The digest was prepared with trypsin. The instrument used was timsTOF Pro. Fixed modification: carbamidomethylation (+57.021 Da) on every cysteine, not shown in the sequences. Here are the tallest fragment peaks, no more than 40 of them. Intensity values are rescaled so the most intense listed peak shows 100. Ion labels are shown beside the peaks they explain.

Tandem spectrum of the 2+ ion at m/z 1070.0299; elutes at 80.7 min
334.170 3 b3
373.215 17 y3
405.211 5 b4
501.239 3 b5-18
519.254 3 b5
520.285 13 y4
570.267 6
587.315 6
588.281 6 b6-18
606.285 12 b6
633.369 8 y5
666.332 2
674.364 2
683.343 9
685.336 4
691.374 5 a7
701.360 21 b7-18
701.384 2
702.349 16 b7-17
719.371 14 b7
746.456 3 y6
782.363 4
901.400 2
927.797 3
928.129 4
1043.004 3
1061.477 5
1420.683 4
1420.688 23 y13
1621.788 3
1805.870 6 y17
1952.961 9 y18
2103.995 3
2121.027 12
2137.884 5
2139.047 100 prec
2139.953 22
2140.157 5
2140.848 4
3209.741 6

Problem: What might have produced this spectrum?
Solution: SVFANSLPSGCDTGLLFPTR
Probability correct: 98%

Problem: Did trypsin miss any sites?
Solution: No, none.

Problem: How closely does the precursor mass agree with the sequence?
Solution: Theoretical m/z = 1070.0306, thus error = -0.7 ppm.

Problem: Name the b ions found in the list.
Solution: b3, b4, b5, b6 and b7.

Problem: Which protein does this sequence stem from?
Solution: Pentraxin-related protein PTX3-like (LOC113061708, A0A6P6LSS4, Carassius auratus), residues 229 to 248 (shared; other genes: 6).